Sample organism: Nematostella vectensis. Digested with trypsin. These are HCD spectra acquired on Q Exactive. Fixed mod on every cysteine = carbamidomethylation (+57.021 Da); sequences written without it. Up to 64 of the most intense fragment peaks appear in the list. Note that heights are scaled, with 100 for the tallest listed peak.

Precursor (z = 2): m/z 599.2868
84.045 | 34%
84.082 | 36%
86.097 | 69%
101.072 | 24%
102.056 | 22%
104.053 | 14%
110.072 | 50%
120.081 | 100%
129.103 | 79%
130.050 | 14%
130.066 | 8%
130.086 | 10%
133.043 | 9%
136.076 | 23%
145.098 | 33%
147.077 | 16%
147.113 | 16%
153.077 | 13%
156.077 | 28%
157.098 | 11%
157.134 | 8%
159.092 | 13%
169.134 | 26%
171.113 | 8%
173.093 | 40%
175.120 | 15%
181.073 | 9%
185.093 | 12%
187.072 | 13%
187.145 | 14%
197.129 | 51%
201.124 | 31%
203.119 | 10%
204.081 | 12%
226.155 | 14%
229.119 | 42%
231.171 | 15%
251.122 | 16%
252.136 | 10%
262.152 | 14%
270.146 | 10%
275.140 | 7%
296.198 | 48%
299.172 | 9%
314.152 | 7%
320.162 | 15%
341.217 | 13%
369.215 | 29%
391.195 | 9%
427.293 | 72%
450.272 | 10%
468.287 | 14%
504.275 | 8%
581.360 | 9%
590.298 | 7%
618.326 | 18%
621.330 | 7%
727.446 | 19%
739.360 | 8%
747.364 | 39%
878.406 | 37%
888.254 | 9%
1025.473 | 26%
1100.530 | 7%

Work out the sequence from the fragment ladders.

The precursor m/z of 599.2868 at charge 2+ translates to a neutral mass of 1196.559 Da.

y series | from C-terminus | start H2O + H+ (19.018):
y1 175.120: +156.102 = R
y2 262.152: +87.032 = S
y3 391.195: +129.043 = E
y4 504.275: +113.080 = L/I
y5 618.326: +114.051 = N
y6 747.364: +129.038 = E
y7 878.406: +131.042 = M
y8 1025.473: +147.067 = F
The gap from the last y ion to the whole peptide (MH+) is 172.09, which corresponds to perhaps A + T (order unknown)

Series: b; read from: N-terminus; start: a proton (1.007):
b2 173.093: +172.086 = perhaps A + T (order unknown)
b3 320.162: +147.069 = F

From these steps alone: <gap 172.086>FMENLESR. I and L are not distinguished.

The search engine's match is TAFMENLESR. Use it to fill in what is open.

TA weighs 172.085, for the gap of 172.086.
The whole peptide comes to 1196.550 Da, against 1196.559 measured.

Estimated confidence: almost certain, 99%
Explained peaks: 175.120 (y1) | 262.152 (y2) | 391.195 (y3) | 504.275 (y4) | 618.326 (y5) | 747.364 (y6) | 878.406 (y7) | 1025.473 (y8) | 173.093 (b2) | 320.162 (b3) | 145.098 (a2) | 84.045 (immonium E-18) | 86.097 (immonium L/I) | 102.056 (immonium E) | 104.053 (immonium M) | 120.081 (immonium F)